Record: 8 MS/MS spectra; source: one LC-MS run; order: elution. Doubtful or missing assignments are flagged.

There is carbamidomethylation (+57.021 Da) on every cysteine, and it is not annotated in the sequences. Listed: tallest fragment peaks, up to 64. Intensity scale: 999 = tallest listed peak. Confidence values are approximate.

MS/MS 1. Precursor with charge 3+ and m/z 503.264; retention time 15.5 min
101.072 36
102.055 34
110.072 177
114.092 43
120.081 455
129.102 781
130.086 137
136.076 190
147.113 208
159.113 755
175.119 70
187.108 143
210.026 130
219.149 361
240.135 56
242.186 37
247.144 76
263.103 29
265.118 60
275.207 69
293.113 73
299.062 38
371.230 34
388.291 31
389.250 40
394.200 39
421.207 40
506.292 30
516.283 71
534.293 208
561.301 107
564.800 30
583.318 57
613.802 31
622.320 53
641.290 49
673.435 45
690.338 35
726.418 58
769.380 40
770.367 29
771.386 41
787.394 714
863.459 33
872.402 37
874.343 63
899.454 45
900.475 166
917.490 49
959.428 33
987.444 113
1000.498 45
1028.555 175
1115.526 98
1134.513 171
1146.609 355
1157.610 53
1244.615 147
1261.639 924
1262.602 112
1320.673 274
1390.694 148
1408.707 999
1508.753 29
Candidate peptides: {"SVYEKLPEGDNKK picked at isotope +1": "99%"}
From protein: Proteasome/cyclosome repeat containing protein (ACA1_105760, L8GMH4) | Protein positions: 99-111
Peaks accounted for: E immonium = 102.06, y1-H2O = 129.10, y1-NH3 = 130.09, Y immonium = 136.08, y1 = 147.11, a2 = 159.11, b2 = 187.11, y2 = 275.21, int(EKL) = 371.23, y3 = 389.25, y7++ = 394.20, int(YEK) = 421.21, int(YEKL) = 534.29, y5 = 561.30, int(PEGDNK) = 641.29, y6 = 690.34, y7-H2O = 769.38, y7-NH3 = 770.37, y7 = 787.39, y8 = 900.48, y9 = 1028.56, y10 = 1157.61, y11 = 1320.67

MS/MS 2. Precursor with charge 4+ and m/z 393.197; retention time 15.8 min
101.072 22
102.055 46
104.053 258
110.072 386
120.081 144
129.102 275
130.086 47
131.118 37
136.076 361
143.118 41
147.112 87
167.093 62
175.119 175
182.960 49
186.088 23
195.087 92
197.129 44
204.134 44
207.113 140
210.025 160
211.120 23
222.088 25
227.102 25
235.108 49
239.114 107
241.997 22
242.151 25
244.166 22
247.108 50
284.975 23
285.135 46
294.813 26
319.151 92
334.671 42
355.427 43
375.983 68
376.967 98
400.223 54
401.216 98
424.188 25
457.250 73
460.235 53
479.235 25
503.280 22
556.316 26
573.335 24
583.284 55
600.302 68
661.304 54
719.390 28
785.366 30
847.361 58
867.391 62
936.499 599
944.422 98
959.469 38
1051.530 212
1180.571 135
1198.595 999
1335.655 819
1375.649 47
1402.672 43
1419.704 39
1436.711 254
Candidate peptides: {"MTHFDHERIPER picked at isotope +2": "90%"}
From protein: Catalase (ACA1_014370, L8GNF3) | Protein positions: 86-97
Peaks accounted for: E immonium = 102.06, M immonium = 104.05, H immonium = 110.07, F immonium = 120.08, y1 = 175.12, int(TH-CO) = 211.12, int(PE) = 227.10, int(TH) = 239.11, int(HF) = 285.14, y10++++ = 334.67, y6++ = 400.22, y3 = 401.22, y7-NH3++ = 460.24, y7 = 936.50, y8 = 1051.53, y9-H2O = 1180.57, y9 = 1198.60, y10 = 1335.66, y11 = 1436.71

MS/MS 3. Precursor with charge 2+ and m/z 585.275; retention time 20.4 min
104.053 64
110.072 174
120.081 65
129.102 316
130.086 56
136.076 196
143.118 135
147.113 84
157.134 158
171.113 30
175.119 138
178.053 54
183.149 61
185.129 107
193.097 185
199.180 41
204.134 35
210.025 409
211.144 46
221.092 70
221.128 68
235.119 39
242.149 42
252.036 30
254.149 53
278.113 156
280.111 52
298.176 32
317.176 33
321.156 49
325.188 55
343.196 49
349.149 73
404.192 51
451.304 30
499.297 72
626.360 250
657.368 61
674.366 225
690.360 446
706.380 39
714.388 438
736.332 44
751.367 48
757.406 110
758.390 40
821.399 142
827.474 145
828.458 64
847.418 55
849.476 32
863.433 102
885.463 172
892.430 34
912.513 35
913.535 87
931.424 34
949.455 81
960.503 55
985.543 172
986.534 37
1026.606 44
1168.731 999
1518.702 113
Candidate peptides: {"GYGAMPIM(ox)GTR": "90%"}
From protein: Hsp20/alpha crystallin superfamily protein (ACA1_209250, L8GZP5)
Peaks accounted for: M immonium = 104.05, Y immonium = 136.08, y1 = 175.12, a2 = 193.10, b2 = 221.09, b3 = 278.11, a4 = 321.16, b4 = 349.15, y6-CH4SO = 626.36, y6 = 690.36, y7-CH4SO = 757.41, y7 = 821.40, y9-CH4SO = 885.46, y8 = 892.43, y9 = 949.46

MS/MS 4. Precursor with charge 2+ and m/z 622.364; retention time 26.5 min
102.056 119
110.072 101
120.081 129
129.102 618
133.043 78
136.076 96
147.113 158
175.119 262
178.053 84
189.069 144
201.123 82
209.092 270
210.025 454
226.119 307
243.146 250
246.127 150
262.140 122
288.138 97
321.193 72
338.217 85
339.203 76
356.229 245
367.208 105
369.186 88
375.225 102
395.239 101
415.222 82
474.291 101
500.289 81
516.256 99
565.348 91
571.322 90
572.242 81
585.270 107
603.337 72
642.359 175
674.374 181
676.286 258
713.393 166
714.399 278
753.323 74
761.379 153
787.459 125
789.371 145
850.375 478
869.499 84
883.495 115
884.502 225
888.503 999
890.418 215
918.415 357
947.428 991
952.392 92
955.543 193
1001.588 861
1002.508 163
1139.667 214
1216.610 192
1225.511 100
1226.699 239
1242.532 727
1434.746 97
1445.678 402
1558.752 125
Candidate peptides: {"NKLTLGE(me)VLDK": "75%"}
Peaks accounted for: y1-H2O = 129.10, y1 = 147.11, b2-NH3 = 226.12, b2 = 243.15, y2 = 262.14, b3-H2O = 338.22, b3-NH3 = 339.20, b3 = 356.23, y3 = 375.23, int(TLGE(me)) = 415.22, y4 = 474.29, y10++ = 565.35, y6 = 674.37, y7 = 787.46, y8 = 888.50, y9 = 1001.59

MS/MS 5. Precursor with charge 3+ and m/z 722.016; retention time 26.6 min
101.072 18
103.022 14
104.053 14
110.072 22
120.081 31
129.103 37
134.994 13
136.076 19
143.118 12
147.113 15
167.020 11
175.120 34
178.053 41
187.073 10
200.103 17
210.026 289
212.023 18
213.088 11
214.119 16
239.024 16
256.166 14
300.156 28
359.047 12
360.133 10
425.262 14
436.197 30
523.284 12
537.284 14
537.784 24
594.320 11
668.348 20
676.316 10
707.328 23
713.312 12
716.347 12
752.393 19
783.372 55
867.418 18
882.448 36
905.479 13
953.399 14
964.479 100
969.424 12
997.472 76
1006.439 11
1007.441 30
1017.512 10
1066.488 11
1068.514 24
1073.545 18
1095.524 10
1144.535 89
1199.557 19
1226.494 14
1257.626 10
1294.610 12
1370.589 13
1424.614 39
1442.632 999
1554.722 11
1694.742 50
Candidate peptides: {"GGVNFSGIHGAAMPDSAATQFK picked at isotope +1": "99%"}
From protein: coproporphyrinogen oxidase (ACA1_058760, L8GW28) | Protein positions: 118-139
Peaks accounted for: Q immonium = 101.07, M immonium = 104.05, H immonium = 110.07, F immonium = 120.08, y1-H2O = 129.10, y1 = 147.11, b3 = 214.12, y4 = 523.28, y5 = 594.32, y14-H2O++ = 707.33, y14++ = 716.35, y7 = 752.39, y8 = 867.42, y9 = 964.48, b11 = 997.47, b12 = 1068.51, y10 = 1095.52, b13 = 1199.56, y13 = 1294.61

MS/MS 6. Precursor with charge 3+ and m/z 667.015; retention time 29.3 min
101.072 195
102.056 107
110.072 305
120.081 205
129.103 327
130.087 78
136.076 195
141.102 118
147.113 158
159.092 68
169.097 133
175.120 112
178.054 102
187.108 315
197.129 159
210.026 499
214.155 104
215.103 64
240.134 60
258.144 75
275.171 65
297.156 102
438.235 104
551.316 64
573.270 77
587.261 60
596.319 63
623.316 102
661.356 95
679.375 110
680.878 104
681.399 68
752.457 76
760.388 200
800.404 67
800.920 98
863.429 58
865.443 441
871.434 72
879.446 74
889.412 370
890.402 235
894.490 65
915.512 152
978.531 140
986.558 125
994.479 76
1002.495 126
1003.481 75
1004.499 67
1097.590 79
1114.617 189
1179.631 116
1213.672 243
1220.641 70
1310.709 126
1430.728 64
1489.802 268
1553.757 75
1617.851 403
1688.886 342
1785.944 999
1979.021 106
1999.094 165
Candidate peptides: {"QLNDAVHEIIGEQLYQK picked at isotope +1": "99%"}
From protein: Transmembrane emp24 protein transport domain containing 9 isoform 3, putative (ACA1_264390, L8H484) | Protein positions: 171-187
Peaks accounted for: a1 = 101.07, E immonium = 102.06, H immonium = 110.07, y1-H2O = 129.10, y1-NH3 = 130.09, Y immonium = 136.08, y1 = 147.11, a2 = 214.16, y2-NH3 = 258.14, y2 = 275.17, y3 = 438.24, y4 = 551.32, b6-H2O = 623.32, y5 = 679.38, y7 = 865.44, b8-H2O = 889.41, b8-NH3 = 890.40, y8 = 978.53, b9-H2O = 1002.50, b9-NH3 = 1003.48, y10 = 1220.64

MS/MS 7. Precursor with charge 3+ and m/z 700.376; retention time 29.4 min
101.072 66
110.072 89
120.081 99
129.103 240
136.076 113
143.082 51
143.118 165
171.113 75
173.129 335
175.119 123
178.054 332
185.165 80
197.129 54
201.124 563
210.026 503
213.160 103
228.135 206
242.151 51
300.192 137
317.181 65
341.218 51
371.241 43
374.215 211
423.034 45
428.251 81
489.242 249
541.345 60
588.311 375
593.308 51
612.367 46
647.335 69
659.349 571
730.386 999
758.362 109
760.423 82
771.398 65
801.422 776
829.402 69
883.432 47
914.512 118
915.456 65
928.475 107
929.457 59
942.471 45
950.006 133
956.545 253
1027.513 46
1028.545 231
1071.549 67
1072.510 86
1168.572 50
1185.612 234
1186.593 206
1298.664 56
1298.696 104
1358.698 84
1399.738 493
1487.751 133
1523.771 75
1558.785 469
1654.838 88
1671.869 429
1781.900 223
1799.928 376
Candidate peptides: {"SLVQLAESDKNLAAAVDQAR": "75%"}
Peaks accounted for: Q immonium = 101.07, int(AA) = 143.08, int(AV-CO) = 143.12, int(AV) = 171.11, a2 = 173.13, y1 = 175.12, int(LV-CO) = 185.17, b2 = 201.12, int(LV) = 213.16, int(VQ) = 228.14, int(QL) = 242.15, b3 = 300.19, int(LVQ) = 341.22, y3 = 374.22, b4 = 428.25, y4 = 489.24, y5 = 588.31, b11++ = 593.31, b6 = 612.37, y6 = 659.35, y7 = 730.39, y8 = 801.42, y9 = 914.51, y18++ = 950.01, y10 = 1028.55, b11 = 1185.61, b12 = 1298.70, y13 = 1358.70, y14 = 1487.75, y15 = 1558.79, y16-NH3 = 1654.84, y16 = 1671.87, y17 = 1799.93

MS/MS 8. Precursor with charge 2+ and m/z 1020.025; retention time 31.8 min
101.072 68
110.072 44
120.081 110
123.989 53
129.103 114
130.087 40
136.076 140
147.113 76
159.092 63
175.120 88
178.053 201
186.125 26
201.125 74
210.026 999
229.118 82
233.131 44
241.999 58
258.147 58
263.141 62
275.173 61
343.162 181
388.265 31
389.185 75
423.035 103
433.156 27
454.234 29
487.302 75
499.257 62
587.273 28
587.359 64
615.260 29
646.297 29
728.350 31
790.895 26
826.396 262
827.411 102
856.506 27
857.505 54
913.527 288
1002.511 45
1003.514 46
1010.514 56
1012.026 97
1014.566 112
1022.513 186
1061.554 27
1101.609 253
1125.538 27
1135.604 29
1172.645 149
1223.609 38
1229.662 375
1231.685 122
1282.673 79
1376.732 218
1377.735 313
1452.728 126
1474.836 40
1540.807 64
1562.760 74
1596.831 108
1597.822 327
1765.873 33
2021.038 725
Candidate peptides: {"DLNVGYFGASTGGGAAIVAAAR picked at isotope +1": "99%"}
From protein: Phosphoribosyltransferase (ACA1_155760, L8H1J0) | Protein positions: 100-121
Peaks accounted for: F immonium = 120.08, Y immonium = 136.08, y1 = 175.12, a2 = 201.13, b2 = 229.12, b3 = 343.16, y5 = 487.30, b5 = 499.26, y10 = 856.51, y10 13C = 857.51, y11 = 913.53, precursor-H2O++ = 1010.51, y12 = 1014.57, y13 = 1101.61, b11 = 1125.54, y14 = 1172.65, y15 = 1229.66, y16 = 1376.73, y16 13C = 1377.74, y18 = 1596.83, y18 13C = 1597.82

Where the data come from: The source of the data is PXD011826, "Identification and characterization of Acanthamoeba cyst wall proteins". Sample origin: Acanthamoeba castellanii str. Neff. Recorded for this sample: strain: Neff; material: purified mature cyst walls. Cleavage enzyme: trypsin.